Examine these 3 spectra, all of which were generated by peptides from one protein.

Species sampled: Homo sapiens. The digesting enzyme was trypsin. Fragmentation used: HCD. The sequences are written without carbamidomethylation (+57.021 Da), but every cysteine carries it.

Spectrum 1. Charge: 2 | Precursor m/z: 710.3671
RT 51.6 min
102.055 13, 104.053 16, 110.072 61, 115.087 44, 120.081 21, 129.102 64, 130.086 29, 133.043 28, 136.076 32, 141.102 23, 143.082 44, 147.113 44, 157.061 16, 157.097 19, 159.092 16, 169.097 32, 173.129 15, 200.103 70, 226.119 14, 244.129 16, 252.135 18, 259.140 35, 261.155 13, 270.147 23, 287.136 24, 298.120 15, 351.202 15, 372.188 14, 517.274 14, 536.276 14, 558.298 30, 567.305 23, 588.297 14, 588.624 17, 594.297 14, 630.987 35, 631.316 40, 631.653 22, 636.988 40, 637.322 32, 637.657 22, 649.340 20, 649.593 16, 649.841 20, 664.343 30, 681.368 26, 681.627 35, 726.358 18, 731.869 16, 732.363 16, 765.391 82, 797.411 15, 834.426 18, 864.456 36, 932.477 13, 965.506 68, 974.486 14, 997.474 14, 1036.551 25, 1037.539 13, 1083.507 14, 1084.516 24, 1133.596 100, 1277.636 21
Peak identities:
a1: 115.087
Imm-F: 120.081
y1-H2O: 129.102
y1-NH3: 130.086
int(PA-CO): 141.102
b1: 143.082
y1: 147.113
int(PA): 169.097
b2: 200.103
y2-NH3: 244.129
int(PAT-H2O): 252.135
a3: 259.140
y2: 261.155
int(PAT): 270.147
b3: 287.136
y3-NH3: 372.188
y4: 517.274
y10-H2O^2: 558.298
y10^2: 567.305
y5: 664.343
y6: 765.391
y7: 864.456
y8: 965.506
y9: 1036.551
y10: 1133.596
y12: 1277.636
Proposed peptide: (+43.01)-VGSPATVTFQQNK
Estimated probability: 99%
Also possible: none

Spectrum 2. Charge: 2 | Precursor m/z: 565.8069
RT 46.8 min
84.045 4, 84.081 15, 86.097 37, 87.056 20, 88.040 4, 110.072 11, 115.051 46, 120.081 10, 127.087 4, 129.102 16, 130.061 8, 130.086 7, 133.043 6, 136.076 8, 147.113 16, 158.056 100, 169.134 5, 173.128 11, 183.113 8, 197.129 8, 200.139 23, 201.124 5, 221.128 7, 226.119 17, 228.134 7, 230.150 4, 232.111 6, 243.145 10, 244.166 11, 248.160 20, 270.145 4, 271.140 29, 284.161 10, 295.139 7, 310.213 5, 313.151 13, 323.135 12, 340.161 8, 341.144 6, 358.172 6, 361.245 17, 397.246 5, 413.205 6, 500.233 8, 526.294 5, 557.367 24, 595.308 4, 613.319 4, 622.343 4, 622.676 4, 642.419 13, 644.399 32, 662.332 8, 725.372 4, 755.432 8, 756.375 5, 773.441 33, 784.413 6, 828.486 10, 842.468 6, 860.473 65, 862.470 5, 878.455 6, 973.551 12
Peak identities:
Imm-E-H2O: 84.045
Imm-K-NH3: 84.081
Imm-L/I: 86.097
Imm-N: 87.056
y1-H2O: 129.102
a1: 130.061
y1-NH3: 130.086
y1: 147.113
b1: 158.056
int(PV-CO): 169.134
int(LS-CO): 173.128
int(LS-H2O): 183.113
int(PV): 197.129
int(LS): 201.124
y2-H2O: 230.150
a2: 243.145
y2: 248.160
b2: 271.140
int(SPV): 284.161
int(PVI): 310.213
b3-H2O: 340.161
b3-NH3: 341.144
b3: 358.172
y3: 361.245
int(SPVI): 397.246
int(ESPV): 413.205
y5: 557.367
y6: 644.399
y7-H2O: 755.432
y7: 773.441
y8-H2O: 842.468
y8: 860.473
y9: 973.551
Proposed peptide: (+43.01)-NLSESPVITK
Estimated probability: 99%
Also possible: none

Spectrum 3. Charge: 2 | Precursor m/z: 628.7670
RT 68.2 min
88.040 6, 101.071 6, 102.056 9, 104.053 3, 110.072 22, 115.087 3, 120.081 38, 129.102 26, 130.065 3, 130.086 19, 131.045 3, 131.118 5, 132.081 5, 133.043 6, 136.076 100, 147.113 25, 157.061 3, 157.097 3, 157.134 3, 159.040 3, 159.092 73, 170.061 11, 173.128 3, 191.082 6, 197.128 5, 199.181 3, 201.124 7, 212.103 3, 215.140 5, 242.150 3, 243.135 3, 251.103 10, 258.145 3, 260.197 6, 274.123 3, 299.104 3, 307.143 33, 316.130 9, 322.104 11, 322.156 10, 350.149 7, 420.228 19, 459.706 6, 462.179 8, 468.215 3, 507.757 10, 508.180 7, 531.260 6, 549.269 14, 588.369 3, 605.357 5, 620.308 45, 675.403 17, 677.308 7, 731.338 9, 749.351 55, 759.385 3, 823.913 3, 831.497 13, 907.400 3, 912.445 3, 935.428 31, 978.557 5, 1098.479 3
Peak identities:
Imm-D: 88.040
Imm-E: 102.056
y1-H2O: 129.102
y1-NH3: 130.086
a1: 131.045
Imm-C(cam): 133.043
Imm-Y: 136.076
y1: 147.113
b1: 159.040
Imm-W: 159.092
int(EL-CO): 215.140
int(EL): 243.135
int(LC): 274.123
y2: 307.143
int(WE): 316.130
b2: 322.104
int(YW-CO): 322.156
int(YW): 350.149
y3: 420.228
y7-NH3^2: 459.706
y7^2: 468.215
b3: 508.180
y4-H2O: 531.260
y4: 549.269
y5: 620.308
y6-H2O: 731.338
y6: 749.351
y7: 935.428
Proposed peptide: (+43.01)-DYWEAELCK
Estimated probability: 99%
Also possible: none
Apparently also in the isolation window: SSTPPGESYFGVSSLQLK (3+), giving y2 260.197, y5 588.369, y6 675.403, y8 831.497, y9 978.557

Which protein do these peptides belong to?
Nucleosome-remodeling factor subunit BPTF (BPTF, Q12830).